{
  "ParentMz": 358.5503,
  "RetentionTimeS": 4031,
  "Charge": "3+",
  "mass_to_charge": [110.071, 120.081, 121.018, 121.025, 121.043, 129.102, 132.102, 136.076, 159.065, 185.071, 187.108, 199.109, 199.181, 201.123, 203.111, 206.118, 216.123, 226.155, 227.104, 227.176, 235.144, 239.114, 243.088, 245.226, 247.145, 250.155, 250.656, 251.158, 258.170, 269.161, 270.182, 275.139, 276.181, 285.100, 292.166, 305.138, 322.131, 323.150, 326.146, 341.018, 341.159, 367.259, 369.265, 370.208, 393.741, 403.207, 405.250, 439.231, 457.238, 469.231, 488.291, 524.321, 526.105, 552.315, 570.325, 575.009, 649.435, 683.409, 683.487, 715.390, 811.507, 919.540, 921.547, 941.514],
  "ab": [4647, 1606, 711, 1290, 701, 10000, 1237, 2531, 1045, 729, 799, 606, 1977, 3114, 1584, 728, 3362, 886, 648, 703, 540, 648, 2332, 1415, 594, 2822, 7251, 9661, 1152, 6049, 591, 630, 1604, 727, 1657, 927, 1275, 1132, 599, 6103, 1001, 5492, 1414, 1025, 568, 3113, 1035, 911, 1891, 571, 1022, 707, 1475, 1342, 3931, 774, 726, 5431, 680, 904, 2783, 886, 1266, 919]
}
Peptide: VYKILSTHL 0.99
Mods: none; Calculated monoisotopic mass: 1072.6281 Da; Error: +0.9 ppm; Matched intensity: 27%
Fragment assignments:
  269.161 y(2)
  683.409 y(6)
  110.071 imm. H
  570.325 y(5)
  811.507 y(7)
  136.076 imm. Y
  457.238 y(4)
  552.315 y(5)-H2O
  132.102 y(1)
  405.250 internal-YKI
  370.208 y(3)
  439.231 y(4)-H2O
  326.146 internal-STH
  235.144 a(2)

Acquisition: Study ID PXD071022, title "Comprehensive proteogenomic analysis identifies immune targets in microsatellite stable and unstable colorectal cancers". The sample analysed here came from Homo sapiens. Sample conditions: material: primary tumor tissue (large intestine); clinical group: colorectal adenocarcinoma; extract: HLA class I peptides (W6/32 immunoprecipitation). Protease treatment was omitted before the peptides were measured. Instrument for these spectra: Orbitrap Ascend.